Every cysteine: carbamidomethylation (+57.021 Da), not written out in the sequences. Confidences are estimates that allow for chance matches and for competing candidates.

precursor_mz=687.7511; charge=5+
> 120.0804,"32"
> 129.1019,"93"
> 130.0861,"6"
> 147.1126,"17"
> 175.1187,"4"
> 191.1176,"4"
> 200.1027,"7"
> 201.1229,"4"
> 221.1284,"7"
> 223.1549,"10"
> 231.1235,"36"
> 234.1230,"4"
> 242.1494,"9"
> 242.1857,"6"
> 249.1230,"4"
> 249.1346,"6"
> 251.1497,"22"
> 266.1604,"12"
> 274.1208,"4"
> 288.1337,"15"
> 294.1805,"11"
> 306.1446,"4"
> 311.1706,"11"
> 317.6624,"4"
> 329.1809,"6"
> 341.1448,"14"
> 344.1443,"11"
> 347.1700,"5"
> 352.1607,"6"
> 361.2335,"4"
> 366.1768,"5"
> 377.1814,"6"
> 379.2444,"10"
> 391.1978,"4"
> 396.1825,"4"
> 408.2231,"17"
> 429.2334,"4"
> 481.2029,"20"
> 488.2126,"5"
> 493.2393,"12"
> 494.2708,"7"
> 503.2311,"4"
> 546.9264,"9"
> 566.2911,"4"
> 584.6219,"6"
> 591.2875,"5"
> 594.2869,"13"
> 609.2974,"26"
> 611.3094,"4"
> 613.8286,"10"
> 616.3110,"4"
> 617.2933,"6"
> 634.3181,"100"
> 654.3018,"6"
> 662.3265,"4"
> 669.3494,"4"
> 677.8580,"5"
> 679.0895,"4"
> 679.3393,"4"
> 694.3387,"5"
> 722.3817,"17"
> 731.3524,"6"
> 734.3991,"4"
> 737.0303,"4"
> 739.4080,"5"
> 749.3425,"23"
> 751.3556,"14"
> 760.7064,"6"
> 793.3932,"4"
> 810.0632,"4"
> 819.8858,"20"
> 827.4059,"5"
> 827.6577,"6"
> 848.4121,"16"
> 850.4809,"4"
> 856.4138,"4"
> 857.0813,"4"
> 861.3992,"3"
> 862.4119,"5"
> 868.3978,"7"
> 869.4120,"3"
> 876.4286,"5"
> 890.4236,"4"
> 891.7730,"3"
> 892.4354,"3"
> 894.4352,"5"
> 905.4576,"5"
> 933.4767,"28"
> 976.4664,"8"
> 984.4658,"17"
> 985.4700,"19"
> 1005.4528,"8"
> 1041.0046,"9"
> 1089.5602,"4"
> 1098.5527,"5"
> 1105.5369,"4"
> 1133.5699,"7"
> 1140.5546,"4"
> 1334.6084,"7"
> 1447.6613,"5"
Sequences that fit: {"KHLDDLKGTFAQLSELHCDKLHVDPENFK": "firm, 99%"}
Modifications: only the fixed ones
Molecular formula: C152H236N42O47S
Calculated monoisotopic mass: 3433.7089 Da
Precursor error: +3.0 ppm
Measured neutral mass: 3433.719 Da
Stretches of unproven order: K1-H2, G8-F10, S14-E15, C18-D19, P25-E26
Peak assignments: 634.3181 y5, 129.1019 y1-H2O, 120.0804 Imm-F, 609.2974 b5, 749.3425 y6, 251.1497 int HL, 481.2029 int HLDD, 819.8858 y13 2+, 985.4700 y8, 408.2231 y3, 984.4658 y16 2+, 722.3817 b6, 147.1126 y1, 848.4121 y7, 288.1337 int GTF-H2O, 341.1448 int PEN, 751.3556 y12 2+, 266.1604 b2, 493.2393 y8 2+, 294.1805 y2, 311.1706 int QLS-H2O, 344.1443 int LDD, 223.1549 int HL-CO, 379.2444 b3, 613.8286 b11 2+, 1041.0046 y17 2+, 242.1494 int QL, 546.9264 y13 3+, 221.1284 int TF-CO, 200.1027 int AQ, 494.2708 b4, 377.1814 int GTFA, 329.1809 int QLS, 130.0861 y1-NH3, 352.1607 int HVD, 249.1346 b2-NH3, 760.7064 y19 3+, 242.1857 int LK, 617.2933 y5-NH3, 584.6219 y14 3+, 366.1768 int HLD, 876.4286 y14 2+, 347.1700 int FAQ, 488.2126 int PENF, 1098.5527 y9, 591.2875 b5-H2O, 677.8580 b12 2+, 862.4119 y22 3+, 694.3387 y17 3+, 317.6624 y5 2+, 201.1229 int LS, 391.1978 y3-NH3, 306.1446 int GTF, 616.3110 y5-H2O, 850.4809 b7, 361.2335 b3-H2O, 669.3494 b12-NH3 2+, 249.1230 int TF, 1140.5546 y19 2+, 737.0303 b19 3+, 734.3991 b13 2+

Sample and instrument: Sample source (organism): Homo sapiens. Experimental condition: clinical group: histologically normal; time: fetal; material: liver; extract: basic reversed-phase peptide fractionation; method: basic reversed-phase fractionation, LTQ Orbitrap Elite; fraction: 23. The peptide ions were fragmented by HCD.